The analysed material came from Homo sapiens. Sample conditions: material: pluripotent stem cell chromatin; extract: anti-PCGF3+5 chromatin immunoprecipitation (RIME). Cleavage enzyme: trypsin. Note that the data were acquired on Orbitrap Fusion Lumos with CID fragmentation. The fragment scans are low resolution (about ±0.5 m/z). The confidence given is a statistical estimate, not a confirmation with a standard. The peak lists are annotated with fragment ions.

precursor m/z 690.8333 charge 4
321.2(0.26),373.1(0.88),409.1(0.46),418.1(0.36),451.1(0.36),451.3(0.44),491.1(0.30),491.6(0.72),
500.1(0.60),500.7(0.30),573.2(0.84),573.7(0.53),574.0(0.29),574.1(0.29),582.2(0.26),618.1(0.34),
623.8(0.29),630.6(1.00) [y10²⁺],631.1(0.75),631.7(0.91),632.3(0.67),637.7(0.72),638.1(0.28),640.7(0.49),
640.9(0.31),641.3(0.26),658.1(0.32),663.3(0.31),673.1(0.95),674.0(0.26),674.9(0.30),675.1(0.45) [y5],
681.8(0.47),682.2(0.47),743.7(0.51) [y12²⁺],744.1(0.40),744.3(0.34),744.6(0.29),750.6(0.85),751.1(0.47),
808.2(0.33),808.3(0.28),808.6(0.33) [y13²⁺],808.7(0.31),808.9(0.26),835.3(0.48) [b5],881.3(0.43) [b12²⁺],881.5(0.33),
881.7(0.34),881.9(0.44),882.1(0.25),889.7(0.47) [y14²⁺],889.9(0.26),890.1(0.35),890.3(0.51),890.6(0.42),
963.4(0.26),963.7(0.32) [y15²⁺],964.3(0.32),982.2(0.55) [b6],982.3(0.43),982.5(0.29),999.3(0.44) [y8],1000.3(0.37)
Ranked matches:
- (+304.21)-DQ(+0.98)QSAFYEILNM(+15.99)PNLNEEQR | 20%
- (+304.21)-DQQ(+0.98)SAFYEILNM(+15.99)PNLNEEQR | 20%